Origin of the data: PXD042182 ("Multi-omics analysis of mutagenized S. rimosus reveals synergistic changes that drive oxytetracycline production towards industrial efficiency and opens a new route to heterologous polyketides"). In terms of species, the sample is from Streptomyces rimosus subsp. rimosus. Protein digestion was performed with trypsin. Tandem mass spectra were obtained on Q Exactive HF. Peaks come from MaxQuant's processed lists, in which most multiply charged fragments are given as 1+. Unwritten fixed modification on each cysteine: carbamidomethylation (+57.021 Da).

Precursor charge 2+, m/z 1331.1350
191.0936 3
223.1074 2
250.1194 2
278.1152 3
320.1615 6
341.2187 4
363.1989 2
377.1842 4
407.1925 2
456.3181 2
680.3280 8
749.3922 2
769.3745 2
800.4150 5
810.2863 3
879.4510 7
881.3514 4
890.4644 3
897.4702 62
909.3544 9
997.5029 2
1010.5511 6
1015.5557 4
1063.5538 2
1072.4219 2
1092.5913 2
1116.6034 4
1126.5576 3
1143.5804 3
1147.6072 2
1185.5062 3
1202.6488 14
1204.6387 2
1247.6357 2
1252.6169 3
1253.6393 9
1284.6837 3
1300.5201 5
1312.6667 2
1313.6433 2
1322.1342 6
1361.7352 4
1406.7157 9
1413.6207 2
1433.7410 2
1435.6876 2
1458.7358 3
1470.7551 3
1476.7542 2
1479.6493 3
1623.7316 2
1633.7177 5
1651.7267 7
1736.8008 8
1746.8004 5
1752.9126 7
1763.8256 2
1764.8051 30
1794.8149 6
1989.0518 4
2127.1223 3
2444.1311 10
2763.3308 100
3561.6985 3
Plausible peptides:
1. GCGPEGDHVYLDLTHLPPEQLDAK (confidence 0.99)
Mods: only the fixed ones
Monoisotopic mass: 2660.2541 Da
Matched intensity: 48%
Neutral mass: 2660.255 Da
Order taken from the database: G1-D7, P18-D22, A23-K24
Marked peaks:
- 800.42: y7
- 897.47: y8 +P
- 1010.55: y9 +L
- 1147.61: y10 +H
- 1361.74: y12 +LT
- 1476.75: y13 +D
- 1752.91: y15 +YL
- 1989.05: y17 +HV
- 810.29: b8
- 909.35: b9 +V
- 1072.42: b10 +Y
- 1185.51: b11 +L
- 1300.52: b12 +D
- 1413.62: b13 +L
- 1651.73: b15 +TH
- 1764.81: b16 +L
- 2444.13: b22
- 879.45: y8-H2O
- 1458.74: y13-H2O
- 1633.72: b15-H2O
- 1746.80: b16-H2O
- 1623.73: a15
- 1736.80: a16
- 1322.13: precursor-H2O(2+)
- 680.33: internal-PPEQLD